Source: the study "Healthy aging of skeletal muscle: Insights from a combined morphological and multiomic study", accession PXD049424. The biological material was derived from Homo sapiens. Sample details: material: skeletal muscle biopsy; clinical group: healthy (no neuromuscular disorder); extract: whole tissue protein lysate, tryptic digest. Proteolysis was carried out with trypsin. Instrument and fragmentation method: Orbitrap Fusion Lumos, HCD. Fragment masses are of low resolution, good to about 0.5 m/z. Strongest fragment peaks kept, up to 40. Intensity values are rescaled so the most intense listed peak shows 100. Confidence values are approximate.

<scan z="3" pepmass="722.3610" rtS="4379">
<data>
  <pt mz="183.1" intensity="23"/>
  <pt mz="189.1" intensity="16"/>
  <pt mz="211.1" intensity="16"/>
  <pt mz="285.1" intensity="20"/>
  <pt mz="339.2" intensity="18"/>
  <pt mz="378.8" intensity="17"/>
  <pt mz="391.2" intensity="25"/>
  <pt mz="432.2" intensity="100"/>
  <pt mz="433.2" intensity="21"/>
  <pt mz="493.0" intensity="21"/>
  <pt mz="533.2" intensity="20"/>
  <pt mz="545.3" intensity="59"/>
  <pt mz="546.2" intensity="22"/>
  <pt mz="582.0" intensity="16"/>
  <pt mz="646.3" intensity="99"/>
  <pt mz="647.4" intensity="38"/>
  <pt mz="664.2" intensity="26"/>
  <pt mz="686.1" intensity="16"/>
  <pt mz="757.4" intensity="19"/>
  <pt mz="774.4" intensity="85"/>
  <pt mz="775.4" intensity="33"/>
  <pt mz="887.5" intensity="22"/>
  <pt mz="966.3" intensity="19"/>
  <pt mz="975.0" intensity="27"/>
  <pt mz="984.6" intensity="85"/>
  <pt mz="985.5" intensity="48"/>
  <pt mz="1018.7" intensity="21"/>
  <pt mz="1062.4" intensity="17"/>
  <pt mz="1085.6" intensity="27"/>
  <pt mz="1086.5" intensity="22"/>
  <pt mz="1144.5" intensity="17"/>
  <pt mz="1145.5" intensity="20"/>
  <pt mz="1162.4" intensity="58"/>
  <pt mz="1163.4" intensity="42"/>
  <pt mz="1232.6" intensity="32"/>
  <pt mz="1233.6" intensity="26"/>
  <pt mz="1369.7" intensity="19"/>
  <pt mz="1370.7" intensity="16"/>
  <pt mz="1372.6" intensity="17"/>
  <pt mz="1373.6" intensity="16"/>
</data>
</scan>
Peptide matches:
1. ESGYNMIHFTPLQ(+0.98)TLGLSR, unlikely, 30%
2. ESGYN(+0.98)MIHFTPLQTLGLSR, unlikely, 10%
3. another sequence or form, possible, 60%
Precursor neutral mass: 2164.061 Da
Peak identities for the first candidate:
432.2	y4
545.3	y5
646.3	y6
775.4	y7
686.1	y12(2+)
975.0	y17(2+)
1018.7	y18(2+)
757.4	y7-18
664.2	b6-18
1062.4	b9-17
1162.4	b10-18
1372.6	b12-18
189.1	a2
533.2	b5-18 or y14-18(3+)
433.2	y4 13C
546.2	y5 13C
647.4	y6 13C
1163.4	b10-18 13C
1373.6	b12-18 13C